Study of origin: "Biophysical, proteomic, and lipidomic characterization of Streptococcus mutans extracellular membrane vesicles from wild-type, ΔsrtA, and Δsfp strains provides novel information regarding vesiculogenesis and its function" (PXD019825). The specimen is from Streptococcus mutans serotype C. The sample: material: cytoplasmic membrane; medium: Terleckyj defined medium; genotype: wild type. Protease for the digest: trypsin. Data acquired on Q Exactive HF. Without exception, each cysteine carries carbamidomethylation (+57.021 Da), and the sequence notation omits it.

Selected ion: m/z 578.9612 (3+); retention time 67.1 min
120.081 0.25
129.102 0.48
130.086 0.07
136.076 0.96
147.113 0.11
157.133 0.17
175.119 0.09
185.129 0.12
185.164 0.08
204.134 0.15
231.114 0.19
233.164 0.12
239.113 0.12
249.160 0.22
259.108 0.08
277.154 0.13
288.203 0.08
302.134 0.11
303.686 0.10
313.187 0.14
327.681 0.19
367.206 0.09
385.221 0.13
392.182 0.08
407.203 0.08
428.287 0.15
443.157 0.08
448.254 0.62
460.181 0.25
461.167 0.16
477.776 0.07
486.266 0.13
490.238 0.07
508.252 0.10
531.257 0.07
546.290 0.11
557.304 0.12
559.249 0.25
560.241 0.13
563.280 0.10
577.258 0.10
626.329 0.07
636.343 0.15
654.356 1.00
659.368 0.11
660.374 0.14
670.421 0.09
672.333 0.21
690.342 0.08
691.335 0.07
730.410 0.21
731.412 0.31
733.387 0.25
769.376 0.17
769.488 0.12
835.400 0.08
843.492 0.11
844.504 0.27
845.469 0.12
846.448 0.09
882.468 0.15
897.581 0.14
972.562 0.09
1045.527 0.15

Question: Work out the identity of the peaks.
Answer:
m/z 147.113: y1+ +K
m/z 385.221: y3+ +HT
m/z 486.266: y4+ +T
m/z 557.304: y5+ +A
m/z 654.356: y6+ +P
m/z 327.681: y6++
m/z 769.376: y7+ +D
m/z 882.468: y8+ +L
m/z 1045.527: y9+ +Y
m/z 577.258: b5+
m/z 690.342: b6+ +I
m/z 129.102: y1-H2O+
m/z 130.086: y1-NH3+
m/z 367.206: y3-H2O+
m/z 636.343: y6-H2O+
m/z 259.108: b2-NH3+
m/z 460.181: b4-H2O+
m/z 461.167: b4-NH3+
m/z 559.249: b5-H2O+
m/z 560.241: b5-NH3+
m/z 672.333: b6-H2O+
m/z 835.400: b7-H2O+
m/z 239.113: internal TH
m/z 249.160: internal IY-CO
m/z 277.154: internal IY
m/z 302.134: internal SDV
m/z 392.182: internal YLD
m/z 407.203: internal PATH
m/z 508.252: internal PATHT
m/z 120.081: immonium F
m/z 136.076: immonium Y

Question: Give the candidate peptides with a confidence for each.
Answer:
#1 QFSDVIYLDPATHTK (confidence 99%)

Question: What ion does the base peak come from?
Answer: Peak at m/z 654.356, assigned y6+: the last 6 residues (PATHTK), charge 1+.

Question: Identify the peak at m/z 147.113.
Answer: m/z 147.113 is assigned as y1+, that is, the last residue (K), charge 1+.

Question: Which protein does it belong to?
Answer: Branched-chain-amino-acid aminotransferase (IGS65_002285, A0AAX1K3V3), residues 203 to 217.